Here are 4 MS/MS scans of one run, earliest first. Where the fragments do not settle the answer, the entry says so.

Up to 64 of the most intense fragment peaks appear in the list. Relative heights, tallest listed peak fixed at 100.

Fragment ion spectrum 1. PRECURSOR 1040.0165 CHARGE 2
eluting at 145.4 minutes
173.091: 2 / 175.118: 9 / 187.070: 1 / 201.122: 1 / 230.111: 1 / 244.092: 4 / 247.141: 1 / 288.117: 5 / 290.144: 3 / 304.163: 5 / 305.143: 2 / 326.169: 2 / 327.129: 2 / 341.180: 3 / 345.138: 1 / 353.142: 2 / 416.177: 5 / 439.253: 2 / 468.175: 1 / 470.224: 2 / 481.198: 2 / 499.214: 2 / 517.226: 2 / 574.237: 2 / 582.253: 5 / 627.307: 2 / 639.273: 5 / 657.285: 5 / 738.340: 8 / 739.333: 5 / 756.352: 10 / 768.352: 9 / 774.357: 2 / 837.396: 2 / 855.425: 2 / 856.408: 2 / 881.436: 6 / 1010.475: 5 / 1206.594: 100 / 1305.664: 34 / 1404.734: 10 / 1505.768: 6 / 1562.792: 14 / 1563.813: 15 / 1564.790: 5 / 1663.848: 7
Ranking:
1. TVDQ[Deamidated]AGTVVPVEISVYEDR via the M+1 peak (85%)
Fragment matches: 175.118 y1 | 201.122 b2 | 230.111 internal AGT | 290.144 y2 | 326.169 internal PVE | 439.253 internal PVEI | 582.253 y4 | 768.352 y6 | 881.436 y7 | 1010.475 y8 | 1206.594 y10 | 1305.664 y11 | 1404.734 y12 | 1505.768 y13 | 1562.792 y14

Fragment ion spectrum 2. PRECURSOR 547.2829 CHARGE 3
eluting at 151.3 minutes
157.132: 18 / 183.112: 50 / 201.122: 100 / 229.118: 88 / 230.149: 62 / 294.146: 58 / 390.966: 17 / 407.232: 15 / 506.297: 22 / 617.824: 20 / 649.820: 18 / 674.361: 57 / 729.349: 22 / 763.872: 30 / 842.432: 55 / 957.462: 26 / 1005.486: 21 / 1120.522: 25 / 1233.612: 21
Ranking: none found

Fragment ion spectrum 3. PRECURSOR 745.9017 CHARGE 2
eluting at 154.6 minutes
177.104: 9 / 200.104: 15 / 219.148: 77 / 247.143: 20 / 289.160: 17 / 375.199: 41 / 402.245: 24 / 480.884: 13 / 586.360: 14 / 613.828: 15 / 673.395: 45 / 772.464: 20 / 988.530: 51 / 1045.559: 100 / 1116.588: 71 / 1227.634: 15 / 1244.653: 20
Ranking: unassigned

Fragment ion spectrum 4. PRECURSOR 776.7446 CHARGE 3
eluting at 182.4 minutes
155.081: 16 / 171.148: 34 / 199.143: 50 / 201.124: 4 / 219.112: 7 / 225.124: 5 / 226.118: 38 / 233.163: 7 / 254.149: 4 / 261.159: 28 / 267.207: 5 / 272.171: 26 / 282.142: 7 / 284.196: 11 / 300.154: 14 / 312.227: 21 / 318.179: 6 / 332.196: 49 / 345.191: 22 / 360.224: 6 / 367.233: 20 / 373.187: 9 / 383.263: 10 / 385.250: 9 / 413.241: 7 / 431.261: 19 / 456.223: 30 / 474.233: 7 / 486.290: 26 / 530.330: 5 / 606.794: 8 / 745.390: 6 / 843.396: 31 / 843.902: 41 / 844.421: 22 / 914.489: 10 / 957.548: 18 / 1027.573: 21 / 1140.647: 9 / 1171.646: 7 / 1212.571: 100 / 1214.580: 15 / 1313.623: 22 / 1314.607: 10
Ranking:
1. VVLFALPGAFTPTC[Carbamidomethyl]SSTH[Carbamidomethyl]LPR (35%)
Fragment matches: 171.148 a2 | 199.143 b2 | 226.118 internal PGA | 272.171 y2 | 282.142 internal TPT-H2O | 300.154 internal TPT | 312.227 b3 | 332.196 internal LFA | 360.224 internal VLF | 373.187 internal PGAF | 385.250 y3 | 431.261 internal VLFA | 474.233 internal PGAFT | 530.330 b5 | 606.794 y10++ | 843.396 y15++ | 843.902 y15++ isotope | 1212.571 y10 | 1313.623 y11

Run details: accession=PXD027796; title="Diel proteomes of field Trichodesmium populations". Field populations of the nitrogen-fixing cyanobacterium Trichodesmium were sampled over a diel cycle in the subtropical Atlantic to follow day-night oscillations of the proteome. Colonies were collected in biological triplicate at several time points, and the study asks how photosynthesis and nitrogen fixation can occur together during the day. Hand-picked colonies rinsed in filtered seawater, collected on 0.2 µm filters and flash frozen; SDS protein extraction, tube-gel trypsin digestion; 4 h C18 nanoLC gradient on a Q Exactive HF, MS1 m/z 380-1280, data-dependent acquisition. Sample conditions: organism: Trichodesmium; material: colonies of mixed morphology; setting: open ocean surface, subtropical Atlantic; extract: SDS protein extract, tryptic digest. The enzyme used for digestion was trypsin. Instrument of acquisition: Q Exactive HF.